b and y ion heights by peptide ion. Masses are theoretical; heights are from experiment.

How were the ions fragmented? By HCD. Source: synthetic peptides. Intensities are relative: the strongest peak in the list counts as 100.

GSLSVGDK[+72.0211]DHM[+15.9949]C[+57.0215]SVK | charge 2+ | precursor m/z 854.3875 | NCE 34
145.061 15.6 <b2>
147.113 100.0 <y1>
258.145 57.4 <b3>
345.177 68.5 <b4>
1264.530 37.8 <y10>

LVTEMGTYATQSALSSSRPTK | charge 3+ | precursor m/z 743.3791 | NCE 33
147.113 16.4 <y1>
213.160 86.9 <b2>
314.207 16.9 <b3>
345.213 23.7 <y3>
438.251 4.7 <y8 2+>
443.250 12.8 <b4>
501.314 5.0 <y4>
588.346 11.7 <y5>
631.839 18.5 <y12 2+>
667.357 24.6 <y13 2+>
675.378 26.2 <y6>
748.889 23.9 <y14 2+>
762.410 89.2 <y7>
799.413 14.8 <y15 2+>
827.923 73.9 <y16 2+>
875.495 67.6 <y8>
893.444 80.7 <y17 2+>
946.532 51.7 <y9>
957.965 24.7 <y18 2+>
1008.489 80.4 <y19 2+>
1033.564 100.0 <y10>
1058.023 10.5 <y20 2+>
1161.622 52.5 <y11>
1262.670 85.4 <y12>
1333.707 54.4 <y13>
1496.770 24.6 <y14>
1654.839 9.5 <y16>
1785.880 6.3 <y17>

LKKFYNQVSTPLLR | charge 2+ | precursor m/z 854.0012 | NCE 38
175.119 65.0 <y1>
242.186 26.0 <b2>
288.203 9.0 <y2>
370.281 5.0 <b3>
401.287 3.0 <y3>
498.340 48.0 <y4>
517.350 18.0 <b4>
599.388 14.0 <y5>
680.413 4.0 <b5>
686.420 66.0 <y6>
733.412 14.0 <y12 2+>
785.488 54.0 <y7>
797.459 7.0 <y13 2+>
913.547 41.0 <y8>
1027.589 76.0 <y9>
1190.653 100.0 <y10>
1337.721 95.0 <y11>
1465.816 20.0 <y12>

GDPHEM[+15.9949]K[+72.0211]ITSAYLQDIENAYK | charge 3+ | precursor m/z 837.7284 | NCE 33
147.113 100.0 <y1>
173.056 21.3 <b2>
310.176 43.8 <y2>
381.213 17.3 <y3>
495.256 33.3 <y4>
549.250 19.8 <b9 2+>
624.299 34.8 <y5>
737.383 45.2 <y6>
852.410 84.0 <y7>
883.361 17.9 <b7>
980.468 55.0 <y8>
996.445 26.5 <b8>
1093.552 42.2 <y9>
1256.616 29.2 <y10>

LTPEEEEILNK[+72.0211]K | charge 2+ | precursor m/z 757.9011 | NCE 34
147.113 15.2 <y1>
215.139 19.9 <b2>
347.229 38.6 <y2>
461.272 52.4 <y3>
574.356 54.6 <y4>
650.835 100.0 <y10 2+>
687.440 29.7 <y5>
699.320 7.7 <b6>
701.359 7.2 <y11 2+>
816.483 31.2 <y6>
828.362 2.5 <b7>
941.446 1.8 <b8>
945.525 36.1 <y7>
1074.568 71.9 <y8>
1168.573 2.5 <b10>
1203.610 47.5 <y9>
1300.663 51.6 <y10>
1401.711 1.7 <y11>

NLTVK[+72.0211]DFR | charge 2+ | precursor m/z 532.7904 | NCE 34
175.119 17.6 <y1>
228.134 17.6 <b2>
319.169 1.6 <y4 2+>
322.187 61.8 <y2>
329.182 5.2 <b3>
368.703 2.0 <y5 2+>
437.214 9.8 <y3>
637.330 35.7 <y4>
736.399 32.2 <y5>
837.446 100.0 <y6>
950.531 2.1 <y7>

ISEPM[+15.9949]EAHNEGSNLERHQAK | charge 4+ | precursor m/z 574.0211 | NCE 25
201.123 11.0 <b2>
330.166 2.0 <b3>
507.250 1.0 <y13 3+>
530.929 2.0 <y14 3+>
622.955 2.0 <y16 3+>
649.959 4.0 <b17 3+>
655.306 100.0 <y17 3+>
691.842 2.0 <y12 2+>
692.645 35.0 <b18 3+>
698.320 17.0 <y18 3+>
727.331 73.0 <y19 3+>
760.372 2.0 <y13 2+>
795.890 1.0 <y14 2+>
860.411 2.0 <y15 2+>
982.456 3.0 <y17 2+>

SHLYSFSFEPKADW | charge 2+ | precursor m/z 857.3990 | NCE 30
205.097 9.0 <y1>
225.098 100.0 <b2>
320.124 2.0 <y2>
338.182 68.0 <b3>
501.246 11.0 <b4>
519.256 3.0 <y4>
588.278 7.0 <b5>
616.309 52.0 <y5>
697.841 2.0 <b12 2+>
735.346 3.0 <b6>
745.352 4.0 <y6>
755.354 4.0 <b13 2+>
822.378 5.0 <b7>
892.420 3.0 <y7>
969.446 3.0 <b8>
979.452 5.0 <y8>
1098.489 14.0 <b9>
1126.520 3.0 <y9>
1213.552 8.0 <y10>
1376.616 12.0 <y11>
1489.700 7.0 <y12>